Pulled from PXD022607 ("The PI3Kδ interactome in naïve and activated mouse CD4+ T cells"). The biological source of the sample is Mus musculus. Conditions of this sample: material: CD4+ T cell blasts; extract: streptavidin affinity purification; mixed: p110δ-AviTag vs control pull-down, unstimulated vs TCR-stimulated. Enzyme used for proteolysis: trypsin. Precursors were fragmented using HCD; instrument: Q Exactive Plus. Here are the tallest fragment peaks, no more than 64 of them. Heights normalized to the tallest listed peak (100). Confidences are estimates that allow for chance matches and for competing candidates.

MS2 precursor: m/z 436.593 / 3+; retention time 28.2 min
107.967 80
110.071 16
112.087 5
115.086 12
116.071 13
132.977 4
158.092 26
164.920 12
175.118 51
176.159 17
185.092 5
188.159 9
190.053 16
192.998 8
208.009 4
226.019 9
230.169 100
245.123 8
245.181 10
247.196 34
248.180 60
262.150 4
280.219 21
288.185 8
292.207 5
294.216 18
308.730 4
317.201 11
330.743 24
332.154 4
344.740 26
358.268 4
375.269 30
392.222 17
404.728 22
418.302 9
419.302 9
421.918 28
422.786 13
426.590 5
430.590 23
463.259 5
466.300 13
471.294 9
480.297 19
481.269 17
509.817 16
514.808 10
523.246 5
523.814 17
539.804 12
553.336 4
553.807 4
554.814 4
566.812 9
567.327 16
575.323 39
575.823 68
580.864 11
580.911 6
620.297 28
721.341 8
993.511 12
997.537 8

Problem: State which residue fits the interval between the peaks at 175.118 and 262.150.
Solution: The separation is 87.032, consistent with serine (S) at residue mass 87.032.

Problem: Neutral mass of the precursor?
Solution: 1306.757 Da. Working: subtract the proton mass 1.00728 from the m/z, then multiply by 3.

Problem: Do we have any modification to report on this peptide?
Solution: The answer is yes: a TMT 6/10/11-plex tag on the N-terminus and a TMT 6/10/11-plex tag on K1.

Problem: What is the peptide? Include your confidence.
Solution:
1. [TMT6plex]-K[TMT6plex]TPSSSSR, probability 99%

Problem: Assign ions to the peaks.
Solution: 230.169: cleaved tag; 175.118: y1; 620.297: y6; 158.092: y1-NH3; 344.740: b2²⁺; 430.590: parent-H2O³⁺; 480.297: b5²⁺; 294.216: b1²⁺; 523.814: b6²⁺; 567.327: b7²⁺; 514.808: b6-H2O²⁺; 471.294: b5-H2O²⁺; 245.123: y2-NH3; 721.341: y7; 523.246: y5; 112.087: imm(R-NH3); 332.154: y3-NH3; 262.150: y2

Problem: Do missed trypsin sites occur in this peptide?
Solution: The count is 1, after K1.